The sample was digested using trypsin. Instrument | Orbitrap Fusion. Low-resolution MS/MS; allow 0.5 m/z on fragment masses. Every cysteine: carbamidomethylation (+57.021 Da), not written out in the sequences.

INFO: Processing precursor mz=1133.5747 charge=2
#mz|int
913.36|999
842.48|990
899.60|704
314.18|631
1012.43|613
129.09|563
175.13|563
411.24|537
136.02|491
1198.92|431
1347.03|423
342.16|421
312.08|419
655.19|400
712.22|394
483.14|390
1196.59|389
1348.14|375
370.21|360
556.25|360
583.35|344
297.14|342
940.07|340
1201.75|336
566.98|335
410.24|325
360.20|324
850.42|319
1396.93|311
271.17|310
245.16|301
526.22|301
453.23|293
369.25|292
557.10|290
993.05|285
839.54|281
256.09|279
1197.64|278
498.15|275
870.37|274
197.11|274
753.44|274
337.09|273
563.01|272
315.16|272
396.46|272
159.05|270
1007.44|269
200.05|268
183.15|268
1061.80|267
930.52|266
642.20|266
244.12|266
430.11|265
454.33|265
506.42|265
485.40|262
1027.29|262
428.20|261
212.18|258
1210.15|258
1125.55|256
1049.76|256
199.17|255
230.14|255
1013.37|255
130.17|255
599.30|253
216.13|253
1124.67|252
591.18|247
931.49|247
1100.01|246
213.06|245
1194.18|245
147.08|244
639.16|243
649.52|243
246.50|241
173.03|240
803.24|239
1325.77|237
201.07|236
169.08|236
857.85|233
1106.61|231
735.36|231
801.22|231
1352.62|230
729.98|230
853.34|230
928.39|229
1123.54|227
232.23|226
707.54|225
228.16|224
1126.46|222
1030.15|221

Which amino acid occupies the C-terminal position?
Arginine (R)

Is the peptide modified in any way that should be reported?
No reportable modification.

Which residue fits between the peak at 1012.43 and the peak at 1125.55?
gap=113.12; residue=leucine or isoleucine (L/I); residue mass=113.08

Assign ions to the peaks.
175.13  y1
232.23  y2
599.30  y5
913.36  y9
1012.43  y10
1125.55  y11
1196.59  y12
159.05  b2
360.20  b4
870.37  b10
256.09  b3-17
342.16  b4-18
498.15  b6-18
853.34  b10-17
1123.54  b13-18
245.16  a3
842.48  y8 or a10
1325.77  y13 or a15
1124.67  precursor-18^2
1013.37  y10 iso1
1126.46  y11 iso1
1197.64  y12 iso1

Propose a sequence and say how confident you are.
ASNSVGLGALAEALVAGEGHTEGR (confidence 99%)

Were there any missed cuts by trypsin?
Missed sites: 0.

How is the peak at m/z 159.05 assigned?
What appears at m/z 159.05 is b2, namely the first 2 residues (AS), charge 1+.